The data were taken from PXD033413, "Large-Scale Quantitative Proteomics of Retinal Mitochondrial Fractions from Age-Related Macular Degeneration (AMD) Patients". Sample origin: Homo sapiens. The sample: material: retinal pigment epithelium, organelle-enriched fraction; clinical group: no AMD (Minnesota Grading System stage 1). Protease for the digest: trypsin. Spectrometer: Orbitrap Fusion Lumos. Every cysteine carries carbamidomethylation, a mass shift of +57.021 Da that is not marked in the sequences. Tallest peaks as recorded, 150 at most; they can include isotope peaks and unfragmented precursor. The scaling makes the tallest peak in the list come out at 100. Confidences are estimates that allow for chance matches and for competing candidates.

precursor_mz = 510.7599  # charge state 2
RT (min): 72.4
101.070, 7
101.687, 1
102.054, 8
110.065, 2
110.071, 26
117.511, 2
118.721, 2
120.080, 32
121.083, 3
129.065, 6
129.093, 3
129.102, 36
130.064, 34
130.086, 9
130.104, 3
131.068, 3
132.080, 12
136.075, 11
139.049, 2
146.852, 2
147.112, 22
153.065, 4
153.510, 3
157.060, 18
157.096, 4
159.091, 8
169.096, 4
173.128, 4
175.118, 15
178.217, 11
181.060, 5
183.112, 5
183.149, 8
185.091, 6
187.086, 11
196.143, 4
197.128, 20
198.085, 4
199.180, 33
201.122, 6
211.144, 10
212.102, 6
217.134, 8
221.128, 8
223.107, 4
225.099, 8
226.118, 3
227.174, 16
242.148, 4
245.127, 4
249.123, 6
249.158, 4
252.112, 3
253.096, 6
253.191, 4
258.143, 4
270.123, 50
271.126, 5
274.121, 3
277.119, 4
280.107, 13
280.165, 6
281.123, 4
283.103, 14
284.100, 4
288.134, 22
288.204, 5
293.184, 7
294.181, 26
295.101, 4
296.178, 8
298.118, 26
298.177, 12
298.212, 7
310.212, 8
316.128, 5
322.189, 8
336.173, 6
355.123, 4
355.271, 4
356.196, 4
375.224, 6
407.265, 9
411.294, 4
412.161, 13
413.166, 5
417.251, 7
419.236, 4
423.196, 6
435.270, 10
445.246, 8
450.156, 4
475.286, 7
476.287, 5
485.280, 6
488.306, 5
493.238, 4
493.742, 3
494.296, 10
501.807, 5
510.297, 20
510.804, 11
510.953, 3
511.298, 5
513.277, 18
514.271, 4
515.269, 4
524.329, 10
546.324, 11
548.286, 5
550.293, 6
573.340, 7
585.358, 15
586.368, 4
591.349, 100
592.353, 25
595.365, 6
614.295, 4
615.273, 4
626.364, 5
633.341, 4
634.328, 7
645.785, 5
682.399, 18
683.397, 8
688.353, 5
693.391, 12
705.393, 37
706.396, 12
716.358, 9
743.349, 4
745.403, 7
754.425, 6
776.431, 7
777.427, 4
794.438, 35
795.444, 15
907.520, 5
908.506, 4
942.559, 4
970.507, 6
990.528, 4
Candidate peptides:
#1 EWNPSLFK: confident
Mods: none
Theoretical neutral mass: 1019.5076 Da
Backbone bonds with an ion: 6 of 7
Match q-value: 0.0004
Assigned peaks:
  147.112 y(1)+
  294.181 y(2)+
  407.265 y(3)+
  494.296 y(4)+
  591.349 y(5)+
  296.178 y(5)++
  705.393 y(6)+
  316.128 b(2)+
  129.102 y(1)-H2O+
  130.086 y(1)-NH3+
  476.287 y(4)-H2O+
  573.340 y(5)-H2O+
  298.118 b(2)-H2O+
  412.161 b(3)-H2O+
  102.054 a(1)+
  288.134 a(2)+
  280.165 internal PSL-H2O
  298.177 internal PSL
  445.246 internal PSLF
  120.080 imm F
  159.091 imm W
  121.083 imm F iso1
  130.104 y(1)-H2O+ iso1
  413.166 b(3)-H2O+ iso1
  592.353 y(5)+ iso1
  706.396 y(6)+ iso1
Probable co-eluting peptide: LLTFASQLK, 2+, precursor 510.81. Ions: b(2)+ 227.174, y(4)+ 475.286, b(5)+ 546.324, y(6)+ 693.391, y(7)+ 794.438, y(8)+ 907.520